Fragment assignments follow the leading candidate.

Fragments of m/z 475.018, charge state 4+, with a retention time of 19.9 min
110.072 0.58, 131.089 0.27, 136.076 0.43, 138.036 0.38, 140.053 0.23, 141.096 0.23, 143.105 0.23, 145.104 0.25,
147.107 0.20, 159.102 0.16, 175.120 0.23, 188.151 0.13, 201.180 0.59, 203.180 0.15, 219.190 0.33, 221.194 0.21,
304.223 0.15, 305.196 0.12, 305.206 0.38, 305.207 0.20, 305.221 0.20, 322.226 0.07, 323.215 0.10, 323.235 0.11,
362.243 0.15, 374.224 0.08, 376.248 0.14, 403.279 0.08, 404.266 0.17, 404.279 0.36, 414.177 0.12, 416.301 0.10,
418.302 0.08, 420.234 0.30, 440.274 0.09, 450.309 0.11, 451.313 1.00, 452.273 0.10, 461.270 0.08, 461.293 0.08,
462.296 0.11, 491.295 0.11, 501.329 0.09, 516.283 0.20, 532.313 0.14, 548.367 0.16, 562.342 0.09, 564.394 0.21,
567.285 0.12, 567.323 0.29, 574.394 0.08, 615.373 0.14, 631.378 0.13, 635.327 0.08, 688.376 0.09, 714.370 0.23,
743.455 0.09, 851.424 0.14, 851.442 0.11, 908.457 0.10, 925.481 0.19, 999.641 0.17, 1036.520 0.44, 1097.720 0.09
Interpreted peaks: 451.313 y1 +K[iTRAQ8plex], 564.394 y2 +L, 452.273 b1 +[iTRAQ8plex]-F, 714.370 b3 +N[Deamidated]F, 851.442 b4 +H, 908.457 b5 +G, 1036.520 b6 +Q, 567.285 b7^2 +P, 374.224 y4-NH3^2, 110.072 Imm-H
Plausible peptides: {"[iTRAQ8plex]-FN[Deamidated]FHGQPAELK[iTRAQ8plex]": "98%"}
Mods: an iTRAQ 8-plex tag on the N-terminus, deamidation on N2 and an iTRAQ 8-plex tag on K11 | Formula: C74[13C]14H133N21[15N]2O23 | Intensity explained: 24% | Cleavages seen: 8 of 10 | Neutral mass: 1896.043 Da | Residues the ladder does not order: N2-F3, A8-E9

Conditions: Sampled organism(s): Arachis hypogaea. The sample: run type: fraction series; material: shell; extract: high-pH reversed-phase peptide fraction; itraq channels: mixed treatment conditions. The digest was prepared with trypsin. Note that the instrument was TripleTOF 5600.